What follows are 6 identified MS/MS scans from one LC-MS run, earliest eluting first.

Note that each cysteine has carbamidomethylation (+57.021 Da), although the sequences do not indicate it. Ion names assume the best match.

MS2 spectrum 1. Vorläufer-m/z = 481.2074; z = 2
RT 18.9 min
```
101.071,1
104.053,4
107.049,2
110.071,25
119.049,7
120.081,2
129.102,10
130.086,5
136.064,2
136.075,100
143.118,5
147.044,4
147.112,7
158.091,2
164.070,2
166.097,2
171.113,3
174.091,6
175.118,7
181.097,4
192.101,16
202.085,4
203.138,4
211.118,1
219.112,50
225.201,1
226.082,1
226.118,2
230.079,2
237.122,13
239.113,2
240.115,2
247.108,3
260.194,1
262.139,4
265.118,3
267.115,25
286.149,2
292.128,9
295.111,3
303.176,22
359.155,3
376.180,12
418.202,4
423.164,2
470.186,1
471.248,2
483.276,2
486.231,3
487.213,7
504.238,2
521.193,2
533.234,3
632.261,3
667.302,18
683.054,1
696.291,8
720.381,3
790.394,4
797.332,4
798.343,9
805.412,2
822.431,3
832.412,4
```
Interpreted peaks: {"147.112": "y1 +K", "262.139": "y2 +D", "376.180": "y3 +N", "504.238": "y4 +Q", "667.302": "y5 +Y", "798.343": "y6 +M", "295.111": "b2 +YM", "129.102": "y1-H2O", "130.086": "y1-NH3", "359.155": "y3-NH3", "486.231": "y4-H2O", "487.213": "y4-NH3", "267.115": "a2", "292.128": "int YQ", "521.193": "int YQND", "101.071": "Q immonium", "104.053": "M immonium", "136.075": "Y immonium"}
Leading candidate: YMYQNDK
Confidence: firm
Theoretical neutral mass: 960.4011 Da | Precursor error: -0.9 ppm | Explained intensity: 47% | Residues the ladder does not order: none

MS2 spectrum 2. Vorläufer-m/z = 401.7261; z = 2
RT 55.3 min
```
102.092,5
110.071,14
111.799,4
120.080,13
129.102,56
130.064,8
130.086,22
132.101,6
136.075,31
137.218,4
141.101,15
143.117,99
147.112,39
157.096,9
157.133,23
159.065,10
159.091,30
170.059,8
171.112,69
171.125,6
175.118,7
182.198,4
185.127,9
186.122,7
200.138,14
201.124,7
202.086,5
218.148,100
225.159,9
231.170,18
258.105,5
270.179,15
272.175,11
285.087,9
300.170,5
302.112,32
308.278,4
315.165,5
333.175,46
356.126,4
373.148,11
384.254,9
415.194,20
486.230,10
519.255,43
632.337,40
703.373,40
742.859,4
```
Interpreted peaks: {"147.112": "y1 +K", "218.148": "y2 +A", "333.175": "y3 +D", "519.255": "y4 +W", "632.337": "y5 +I", "703.373": "y6 +A", "171.112": "b2 +VA", "129.102": "y1-H2O", "130.086": "y1-NH3", "200.138": "y2-H2O", "201.124": "y2-NH3", "315.165": "y3-H2O", "143.117": "a2", "157.133": "int AI-CO", "185.127": "int AI", "272.175": "int IW-CO", "300.170": "int IW", "302.112": "int WD", "373.148": "int WDA", "415.194": "int IWD", "486.230": "int AIWD", "159.091": "W immonium"}
Leading candidate: VAIWDAK
Confidence: firm
Theoretical neutral mass: 801.4385 Da | Precursor error: -1.0 ppm | Explained intensity: 76% | Residues the ladder does not order: none

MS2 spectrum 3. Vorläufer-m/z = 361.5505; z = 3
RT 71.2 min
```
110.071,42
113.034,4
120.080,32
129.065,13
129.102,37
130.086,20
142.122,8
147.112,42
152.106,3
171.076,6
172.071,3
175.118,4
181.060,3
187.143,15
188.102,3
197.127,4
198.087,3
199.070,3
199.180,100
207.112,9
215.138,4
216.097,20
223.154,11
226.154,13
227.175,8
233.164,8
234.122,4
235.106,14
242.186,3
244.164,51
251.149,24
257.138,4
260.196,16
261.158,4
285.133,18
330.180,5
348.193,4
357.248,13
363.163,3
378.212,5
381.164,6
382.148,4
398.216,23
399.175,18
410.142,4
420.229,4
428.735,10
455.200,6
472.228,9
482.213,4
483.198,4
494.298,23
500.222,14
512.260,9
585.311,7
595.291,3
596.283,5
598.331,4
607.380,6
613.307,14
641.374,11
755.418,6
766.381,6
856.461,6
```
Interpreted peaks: {"147.112": "y1 +K", "244.164": "y2 +P", "357.248": "y3 +L", "641.374": "y5 +FH", "755.418": "y6 +N", "378.212": "y6++", "856.461": "y7 +T", "428.735": "y7++", "227.175": "b2 +LI", "129.102": "y1-H2O", "130.086": "y1-NH3", "226.154": "y2-H2O", "199.180": "a2", "187.143": "int IT-CO", "188.102": "int TN-CO", "197.127": "int IT-H2O", "198.087": "int TN-H2O", "215.138": "int IT", "216.097": "int TN", "223.154": "int HL-CO", "251.149": "int HL", "257.138": "int FH-CO", "285.133": "int FH", "363.163": "int TNF", "398.216": "int FHL", "399.175": "int NFH", "500.222": "int TNFH", "512.260": "int NFHL", "110.071": "H immonium", "120.080": "F immonium"}
Leading candidate: LITNFHLPK
Confidence: firm
Theoretical neutral mass: 1081.6284 Da | Precursor error: +1.2 ppm | Explained intensity: 72% | Residues the ladder does not order: F5-H6

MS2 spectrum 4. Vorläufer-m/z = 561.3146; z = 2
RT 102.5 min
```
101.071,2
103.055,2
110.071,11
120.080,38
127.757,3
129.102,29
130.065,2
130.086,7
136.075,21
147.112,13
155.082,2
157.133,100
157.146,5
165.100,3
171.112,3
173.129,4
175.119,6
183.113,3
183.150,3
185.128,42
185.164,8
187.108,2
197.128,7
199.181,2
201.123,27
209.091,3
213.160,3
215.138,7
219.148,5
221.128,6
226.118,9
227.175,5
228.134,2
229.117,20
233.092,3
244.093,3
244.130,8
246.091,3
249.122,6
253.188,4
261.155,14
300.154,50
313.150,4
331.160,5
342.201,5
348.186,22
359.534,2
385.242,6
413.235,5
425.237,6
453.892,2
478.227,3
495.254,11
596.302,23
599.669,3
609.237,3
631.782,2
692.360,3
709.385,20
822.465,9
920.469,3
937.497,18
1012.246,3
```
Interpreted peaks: {"147.112": "y1 +K", "261.155": "y2 +N", "348.186": "y3 +S", "495.254": "y4 +F", "596.302": "y5 +T", "709.385": "y6 +L", "822.465": "y7 +I", "937.497": "y8 +D", "185.128": "b2 +AL", "300.154": "b3 +D", "413.235": "b4 +I", "129.102": "y1-H2O", "130.086": "y1-NH3", "244.130": "y2-NH3", "331.160": "y3-NH3", "478.227": "y4-NH3", "692.360": "y6-NH3", "920.469": "y8-NH3", "157.133": "a2", "385.242": "a4", "197.128": "int LT-H2O", "199.181": "int IL-CO", "201.123": "int LD-CO", "215.138": "int LT", "221.128": "int TF-CO", "227.175": "int IL", "229.117": "int LD", "249.122": "int TF", "342.201": "int LDI", "120.080": "F immonium"}
Leading candidate: ALDILTFSNK
Confidence: firm
Theoretical neutral mass: 1120.6128 Da | Precursor error: +1.6 ppm | Explained intensity: 79% | Residues the ladder does not order: A1-L2

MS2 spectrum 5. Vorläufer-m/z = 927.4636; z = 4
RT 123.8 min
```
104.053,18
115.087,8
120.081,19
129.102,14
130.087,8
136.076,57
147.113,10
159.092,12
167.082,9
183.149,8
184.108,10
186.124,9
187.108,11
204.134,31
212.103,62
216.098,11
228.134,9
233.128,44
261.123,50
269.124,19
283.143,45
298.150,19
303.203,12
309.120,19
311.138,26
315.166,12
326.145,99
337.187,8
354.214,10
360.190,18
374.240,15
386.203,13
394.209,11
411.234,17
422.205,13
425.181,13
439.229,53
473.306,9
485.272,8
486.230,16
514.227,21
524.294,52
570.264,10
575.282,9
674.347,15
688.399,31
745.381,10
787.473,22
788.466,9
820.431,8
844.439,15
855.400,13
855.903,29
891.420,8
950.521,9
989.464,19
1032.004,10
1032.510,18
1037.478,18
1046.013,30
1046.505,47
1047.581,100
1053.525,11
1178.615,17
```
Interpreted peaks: {"147.113": "y1 +K", "204.134": "y2 +G", "303.203": "y3 +V", "374.240": "y4 +A", "473.306": "y5 +V", "688.399": "y7 +SQ", "787.473": "y8 +V", "950.521": "y9 +Y", "1047.581": "y10 +P", "524.294": "y10++", "1178.615": "y11 +M", "311.138": "b2 +YF", "425.181": "b3 +N", "1037.478": "b9", "855.400": "b16++", "989.464": "b19++ +PNG", "1046.013": "b20++ +I", "129.102": "y1-H2O", "130.087": "y1-NH3", "186.124": "y2-H2O", "187.108": "y2-NH3", "283.143": "a2", "184.108": "int NP-CO", "212.103": "int NP", "216.098": "int SQ", "228.134": "int NL", "233.128": "int PY-CO", "261.123": "int PY", "269.124": "int PNG", "315.166": "int VSQ", "326.145": "int NPN", "360.190": "int PYV", "386.203": "int SQVA", "439.229": "int IPNN", "575.282": "int PYVSQ", "674.347": "int PYVSQV", "104.053": "M immonium", "120.081": "F immonium", "136.076": "Y immonium"}
Leading candidate: YFNPIGAHHTGTIGENPNGIPNNLMPYVSQVAVGK
Confidence: good
Theoretical neutral mass: 3705.8362 Da | Precursor error: -2.9 ppm | Explained intensity: 74% | Residues the ladder does not order: Y1-F2, P4-H9, T10-N16, P17-G19, P21-L24, S29-Q30

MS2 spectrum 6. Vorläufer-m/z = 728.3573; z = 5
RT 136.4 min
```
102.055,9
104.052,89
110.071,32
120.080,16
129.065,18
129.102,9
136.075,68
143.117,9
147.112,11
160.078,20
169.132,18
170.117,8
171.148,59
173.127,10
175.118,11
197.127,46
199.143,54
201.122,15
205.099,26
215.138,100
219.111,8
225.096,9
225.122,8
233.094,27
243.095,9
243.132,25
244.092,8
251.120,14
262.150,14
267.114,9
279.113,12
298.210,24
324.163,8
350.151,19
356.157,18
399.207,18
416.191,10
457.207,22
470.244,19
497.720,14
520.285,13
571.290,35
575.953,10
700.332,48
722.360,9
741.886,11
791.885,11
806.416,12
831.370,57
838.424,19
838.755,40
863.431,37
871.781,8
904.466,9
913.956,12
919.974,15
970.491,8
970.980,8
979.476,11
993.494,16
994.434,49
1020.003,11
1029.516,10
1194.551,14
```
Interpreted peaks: {"175.118": "y1 +R", "262.150": "y2 +S", "399.207": "y3 +H", "470.244": "y4 +A", "571.290": "y5 +T", "700.332": "y6 +E", "831.370": "y7 +M", "416.191": "y7++", "994.434": "y8 +Y", "497.720": "y8++", "1194.551": "y10 +SL", "243.132": "b2 +EI", "225.122": "b2-H2O", "356.157": "b3-H2O", "457.207": "b4-H2O", "102.055": "a1", "215.138": "a2", "129.065": "int AG", "169.132": "int PV-CO", "173.127": "int SL-CO", "197.127": "int PV", "201.122": "int SL", "205.099": "int MT-CO", "225.096": "int SH", "233.094": "int MT", "244.092": "int QD", "324.163": "int VSH", "520.285": "int PVSHV", "104.052": "M immonium", "110.071": "H immonium", "136.075": "Y immonium"}
Leading candidate: EIMTPVSHVAGITQHQNLQDIMSLYMETAHSR
Confidence: good
Theoretical neutral mass: 3636.7487 Da | Precursor error: +0.4 ppm | Explained intensity: 61% | Residues the ladder does not order: E1-I2, M3-M22, S23-L24

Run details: Digestion: trypsin. The mass spectrometer used was Q Exactive, with HCD as the fragmentation method.